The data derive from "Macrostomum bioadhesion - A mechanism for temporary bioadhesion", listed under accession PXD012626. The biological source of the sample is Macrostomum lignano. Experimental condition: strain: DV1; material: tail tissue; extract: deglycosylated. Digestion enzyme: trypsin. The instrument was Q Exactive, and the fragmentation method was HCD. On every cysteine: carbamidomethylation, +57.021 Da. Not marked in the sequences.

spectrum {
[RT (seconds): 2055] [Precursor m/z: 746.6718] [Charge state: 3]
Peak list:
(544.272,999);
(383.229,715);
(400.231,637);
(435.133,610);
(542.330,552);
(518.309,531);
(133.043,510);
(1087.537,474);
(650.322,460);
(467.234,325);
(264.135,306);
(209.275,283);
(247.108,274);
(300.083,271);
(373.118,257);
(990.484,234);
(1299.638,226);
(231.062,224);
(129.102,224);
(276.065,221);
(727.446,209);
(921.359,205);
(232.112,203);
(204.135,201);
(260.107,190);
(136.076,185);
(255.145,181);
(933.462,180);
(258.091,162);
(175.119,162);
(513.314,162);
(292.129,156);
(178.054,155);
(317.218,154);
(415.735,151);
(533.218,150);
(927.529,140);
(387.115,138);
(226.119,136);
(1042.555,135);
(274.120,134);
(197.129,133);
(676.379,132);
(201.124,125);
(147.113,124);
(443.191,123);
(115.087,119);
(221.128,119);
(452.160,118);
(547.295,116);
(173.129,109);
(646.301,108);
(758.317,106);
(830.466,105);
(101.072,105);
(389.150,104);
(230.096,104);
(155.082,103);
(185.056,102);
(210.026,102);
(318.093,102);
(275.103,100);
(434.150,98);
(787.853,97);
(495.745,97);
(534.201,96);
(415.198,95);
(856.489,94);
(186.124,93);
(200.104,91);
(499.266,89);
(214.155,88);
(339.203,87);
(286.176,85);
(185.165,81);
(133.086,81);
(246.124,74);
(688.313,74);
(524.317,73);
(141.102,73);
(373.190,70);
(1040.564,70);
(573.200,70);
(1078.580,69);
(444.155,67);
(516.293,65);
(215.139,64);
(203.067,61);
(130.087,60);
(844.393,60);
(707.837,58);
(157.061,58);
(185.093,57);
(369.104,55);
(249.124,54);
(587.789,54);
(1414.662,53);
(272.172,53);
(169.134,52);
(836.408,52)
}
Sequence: QYCVICDPCDAEGKPQLGK, 0.99
Modified residues: only the fixed ones | Elemental formula: C93H148N26O32S3 | Calculated monoisotopic mass: 2236.9915 Da | Precursor error: +0.9 ppm | Intensity explained: 38% | Backbone bonds with an ion: 14 of 18 | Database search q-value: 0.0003 | Measured neutral mass: 2236.994 Da | Order not fixed by the main ion series: Q1-Y2, P8-C9, G13-K14, P15-Q16
Peaks accounted for:
a1: 101.072
y1-18: 129.102
y1-17: 130.087
imm(C(cam)): 133.043
imm(Y): 136.076
y1: 147.113
y2-18: 186.124
y2: 204.135
a2: 264.135
b2-18: 274.120
b2-17: 275.103
b2: 292.129
y3: 317.218
int. PQL: 339.203
int. CDP: 373.118
int. CVI: 373.190
int. ICD: 389.150
b3-18: 434.150
b3-17: 435.133
int. PCDA: 444.155
b3: 452.160
b4-18: 533.218
b4-17: 534.201
y5: 542.330
int. PCDAE: 573.200
b5-18: 646.301
y12(2+): 650.322
y13(2+): 707.837
y7: 727.446
y14(2+): 787.853
y15(2+): 844.393
y8: 856.489
b7-18: 921.359
y9: 927.529
y10: 1042.555
y12: 1299.638
y13: 1414.662